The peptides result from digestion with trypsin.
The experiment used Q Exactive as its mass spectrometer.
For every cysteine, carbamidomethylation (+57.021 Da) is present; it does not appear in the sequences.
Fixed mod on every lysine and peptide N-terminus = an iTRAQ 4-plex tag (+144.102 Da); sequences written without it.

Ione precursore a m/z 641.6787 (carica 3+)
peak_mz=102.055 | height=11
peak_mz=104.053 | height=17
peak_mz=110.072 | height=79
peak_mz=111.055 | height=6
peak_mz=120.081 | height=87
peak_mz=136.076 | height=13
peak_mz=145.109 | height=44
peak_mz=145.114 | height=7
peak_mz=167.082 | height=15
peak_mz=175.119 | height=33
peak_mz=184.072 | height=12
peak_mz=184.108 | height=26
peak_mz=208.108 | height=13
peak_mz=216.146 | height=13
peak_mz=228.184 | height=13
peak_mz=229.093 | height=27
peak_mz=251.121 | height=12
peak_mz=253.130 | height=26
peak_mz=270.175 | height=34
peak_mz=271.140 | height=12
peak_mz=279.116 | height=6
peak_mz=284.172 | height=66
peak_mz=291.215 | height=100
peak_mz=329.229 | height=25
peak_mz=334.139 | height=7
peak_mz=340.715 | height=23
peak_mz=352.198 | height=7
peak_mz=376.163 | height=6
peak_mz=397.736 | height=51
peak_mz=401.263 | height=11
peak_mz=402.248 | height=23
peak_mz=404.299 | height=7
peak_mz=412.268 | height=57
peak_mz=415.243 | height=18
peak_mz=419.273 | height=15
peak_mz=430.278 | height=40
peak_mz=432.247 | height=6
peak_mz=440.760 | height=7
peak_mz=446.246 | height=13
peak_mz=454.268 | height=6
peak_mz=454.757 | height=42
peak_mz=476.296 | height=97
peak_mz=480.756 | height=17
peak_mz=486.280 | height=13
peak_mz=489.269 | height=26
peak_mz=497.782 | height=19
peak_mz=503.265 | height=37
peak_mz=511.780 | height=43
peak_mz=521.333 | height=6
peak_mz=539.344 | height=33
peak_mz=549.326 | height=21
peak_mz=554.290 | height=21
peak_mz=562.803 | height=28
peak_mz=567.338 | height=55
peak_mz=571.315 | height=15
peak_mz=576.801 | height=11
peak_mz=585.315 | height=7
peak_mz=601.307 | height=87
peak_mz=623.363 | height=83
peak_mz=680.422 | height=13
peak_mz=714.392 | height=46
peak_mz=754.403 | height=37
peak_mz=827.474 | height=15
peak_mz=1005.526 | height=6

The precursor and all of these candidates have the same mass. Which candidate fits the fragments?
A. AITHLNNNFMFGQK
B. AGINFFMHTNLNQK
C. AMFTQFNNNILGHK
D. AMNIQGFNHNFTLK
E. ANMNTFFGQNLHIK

AITHLNNNFMFGQK, listed as A. Matching b and y ions: 16 for A, 3 for B, 2 for C, 3 for D and 3 for E.

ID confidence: confident
Ion assignments: imm(M) (104.053) | imm(H) (110.072) | imm(F) (120.081) | intact tag (145.109) | b1 (216.146) | NN internal (229.093) | FM-CO internal (251.121) | FM internal (279.116) | b4^2 (284.172) | y1 (291.215) | b2 (329.229) | b5^2 (340.715) | ITH internal (352.198) | NNF internal (376.163) | b6^2 (397.736) | y2-H2O (401.263) | y2-NH3 (402.248) | b3-H2O (412.268) | y2 (419.273) | b3 (430.278) | b7-NH3^2 (446.246) | b7^2 (454.757) | y3 (476.296) | b8-NH3^2 (503.265) | b8^2 (511.780) | a4 (539.344) | b4-H2O (549.326) | b4 (567.338) | b9-NH3^2 (576.801) | b9^2 (585.315) | y4 (623.363) | b5 (680.422) | y5 (754.403) | b8-NH3 (1005.526)